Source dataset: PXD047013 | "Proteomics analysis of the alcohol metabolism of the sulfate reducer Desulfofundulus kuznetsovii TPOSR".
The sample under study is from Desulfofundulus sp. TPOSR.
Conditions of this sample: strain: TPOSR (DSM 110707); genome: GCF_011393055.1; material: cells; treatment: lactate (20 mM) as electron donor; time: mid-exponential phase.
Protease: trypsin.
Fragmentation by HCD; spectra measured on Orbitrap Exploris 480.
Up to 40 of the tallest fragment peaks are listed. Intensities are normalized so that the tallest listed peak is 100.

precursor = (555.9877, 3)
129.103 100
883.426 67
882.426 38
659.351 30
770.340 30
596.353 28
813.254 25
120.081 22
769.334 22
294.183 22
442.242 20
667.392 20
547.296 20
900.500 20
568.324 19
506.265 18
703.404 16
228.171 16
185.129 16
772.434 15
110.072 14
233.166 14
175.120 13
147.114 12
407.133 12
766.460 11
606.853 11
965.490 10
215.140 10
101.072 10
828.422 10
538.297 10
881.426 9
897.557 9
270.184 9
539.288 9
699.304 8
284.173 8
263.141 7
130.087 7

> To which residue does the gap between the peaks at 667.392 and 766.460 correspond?
The gap comes to 99.068. The residue that fits is valine (V), residue mass 99.068.

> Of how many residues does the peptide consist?
Residues: 14.

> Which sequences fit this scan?
1) LRYPEIQVVAVNHK (99%)

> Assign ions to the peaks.
147.114 is y1, 284.173 is y2, 568.324 is y5, 667.392 is y6, 766.460 is y7, 659.351 is b5, 772.434 is b6, 900.500 is b7, 129.103 is y1-H2O, 130.087 is y1-NH3, 442.242 is b7-NH3²⁺, 270.184 is int VVA, 101.072 is imm(Q), 110.072 is imm(H)

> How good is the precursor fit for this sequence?
Theoretical m/z 555.9860; mass error +3.0 ppm.

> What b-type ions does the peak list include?
b5, b6 and b7.

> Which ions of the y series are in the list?
y1, y2, y5, y6 and y7.

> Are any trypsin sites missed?
Total missed: 1 (after R2).